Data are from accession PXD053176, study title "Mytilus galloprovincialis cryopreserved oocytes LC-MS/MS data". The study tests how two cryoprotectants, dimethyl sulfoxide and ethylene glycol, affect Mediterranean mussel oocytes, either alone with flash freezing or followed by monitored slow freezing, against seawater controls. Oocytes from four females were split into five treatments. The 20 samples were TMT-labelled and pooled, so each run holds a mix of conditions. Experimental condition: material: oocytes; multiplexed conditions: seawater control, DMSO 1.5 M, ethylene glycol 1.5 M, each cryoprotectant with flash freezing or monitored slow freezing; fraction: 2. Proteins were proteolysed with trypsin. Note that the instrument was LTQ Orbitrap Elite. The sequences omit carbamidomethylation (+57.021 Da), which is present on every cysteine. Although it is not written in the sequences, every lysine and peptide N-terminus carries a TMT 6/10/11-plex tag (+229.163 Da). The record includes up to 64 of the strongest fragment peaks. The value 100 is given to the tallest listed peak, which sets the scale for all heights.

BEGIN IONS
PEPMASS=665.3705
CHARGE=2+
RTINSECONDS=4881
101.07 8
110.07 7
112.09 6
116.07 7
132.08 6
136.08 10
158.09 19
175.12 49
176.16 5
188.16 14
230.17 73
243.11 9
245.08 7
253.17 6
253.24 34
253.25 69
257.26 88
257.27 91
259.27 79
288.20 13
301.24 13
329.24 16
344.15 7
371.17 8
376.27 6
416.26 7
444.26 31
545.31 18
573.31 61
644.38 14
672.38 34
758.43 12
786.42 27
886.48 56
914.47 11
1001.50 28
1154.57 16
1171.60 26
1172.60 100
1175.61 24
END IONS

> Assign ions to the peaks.
175.12: y1, 288.20: y2, 416.26: y3, 886.48: y7, 1001.50: y8, 329.24: b1, 444.26: b2, 573.31: b3, 672.38: b4, 786.42: b5, 914.47: b6, 158.09: y1-NH3, 301.24: a1, 545.31: a3, 644.38: a4, 758.43: a5, 344.15: int DEV, 371.17: int NQQ, 101.07: Imm-Q, 112.09: Imm-R-NH3, 230.17: cleaved tag

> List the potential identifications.
VDEVNQQLR
Match probability: 99%
Not ruled out: none found

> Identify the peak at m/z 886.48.
You are looking at y7 at m/z 886.48, which corresponds to the last 7 residues (EVNQQLR), charge 1+.

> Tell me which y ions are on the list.
y1, y2, y3, y7 and y8.

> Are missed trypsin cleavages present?
No missed cleavages.

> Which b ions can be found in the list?
b1, b2, b3, b4, b5 and b6.